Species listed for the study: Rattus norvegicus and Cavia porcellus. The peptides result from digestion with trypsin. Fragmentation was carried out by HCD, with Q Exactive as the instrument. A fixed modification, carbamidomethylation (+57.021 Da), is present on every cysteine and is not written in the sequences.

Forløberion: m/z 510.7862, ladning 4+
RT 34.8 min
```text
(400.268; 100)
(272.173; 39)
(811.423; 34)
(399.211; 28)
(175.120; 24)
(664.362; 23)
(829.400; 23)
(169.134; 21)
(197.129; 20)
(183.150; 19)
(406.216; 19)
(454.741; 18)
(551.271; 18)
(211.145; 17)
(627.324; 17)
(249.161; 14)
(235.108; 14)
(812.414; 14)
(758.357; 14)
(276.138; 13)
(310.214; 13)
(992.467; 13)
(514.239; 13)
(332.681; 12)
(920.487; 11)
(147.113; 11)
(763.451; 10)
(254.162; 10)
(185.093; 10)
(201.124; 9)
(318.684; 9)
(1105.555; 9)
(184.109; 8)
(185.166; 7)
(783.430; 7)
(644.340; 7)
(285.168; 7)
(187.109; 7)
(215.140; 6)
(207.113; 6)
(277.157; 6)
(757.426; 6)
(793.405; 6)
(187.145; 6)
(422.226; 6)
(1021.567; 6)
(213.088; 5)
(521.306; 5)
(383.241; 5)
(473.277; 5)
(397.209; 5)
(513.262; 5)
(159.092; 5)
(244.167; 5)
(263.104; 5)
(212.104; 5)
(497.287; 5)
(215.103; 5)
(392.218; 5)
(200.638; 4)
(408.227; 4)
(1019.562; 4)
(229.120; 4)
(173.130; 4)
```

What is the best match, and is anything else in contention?
* QRHELFPLVYIEDPRK (prob. 99%)

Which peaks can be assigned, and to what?
y1 at 147.11; internal-PL-CO at 183.15; internal-DP-CO at 185.09; y3²⁺ at 200.64; internal-PL at 211.15; internal-DP at 213.09; internal-YI-CO at 249.16; internal-PR at 254.16; b4²⁺ at 276.14; internal-YI at 277.16; b2 at 285.17; internal-PLV at 310.21; b5²⁺ at 332.68; y3-NH3 at 383.24; b6-H2O²⁺ at 397.21; y3 at 400.27; b6²⁺ at 406.22; b3 at 422.23; b7²⁺ at 454.74; internal-PLVY at 473.28; y12³⁺ at 497.29; b4 at 551.27; y5 at 644.34; y6 at 757.43; a6 at 783.43; b6 at 811.42; b13-NH3²⁺ at 812.41; y7 at 920.49; y8 at 1019.56; b8 at 1021.57